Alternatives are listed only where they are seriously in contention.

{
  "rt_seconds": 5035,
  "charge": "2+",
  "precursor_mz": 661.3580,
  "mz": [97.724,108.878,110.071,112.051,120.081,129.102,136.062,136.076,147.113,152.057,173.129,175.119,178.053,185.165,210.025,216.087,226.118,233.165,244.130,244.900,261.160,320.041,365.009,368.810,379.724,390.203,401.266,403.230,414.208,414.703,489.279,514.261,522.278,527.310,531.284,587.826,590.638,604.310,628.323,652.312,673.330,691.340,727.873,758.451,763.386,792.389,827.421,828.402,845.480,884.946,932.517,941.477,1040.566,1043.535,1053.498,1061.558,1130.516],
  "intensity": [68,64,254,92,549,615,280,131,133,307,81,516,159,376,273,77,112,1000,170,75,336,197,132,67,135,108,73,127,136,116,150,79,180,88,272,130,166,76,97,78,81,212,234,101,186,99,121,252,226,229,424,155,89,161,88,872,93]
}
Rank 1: FIESSNIKLDR
Posterior probability: 70%
Also possible: FIESSNIKIDR, probability 25%
I/L variants: identical fragment masses.
Interpreted peaks for the first candidate: 120.081 -> imm(F) | 175.119 -> y1 | 233.165 -> a2 | 261.160 -> b2 | 390.203 -> b3 | 403.230 -> y3 | 522.278 -> y9-H2O^2 | 531.284 -> y9^2 | 587.826 -> y10^2 | 758.451 -> y6 | 845.480 -> y7 | 932.517 -> y8 | 1061.558 -> y9

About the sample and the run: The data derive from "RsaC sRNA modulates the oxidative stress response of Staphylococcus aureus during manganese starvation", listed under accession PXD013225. Material from Staphylococcus aureus was analysed. Recorded for this sample: material: cytoplasmic proteins; method: label-free nanoLC-MS/MS. Proteins were subjected to digestion with trypsin.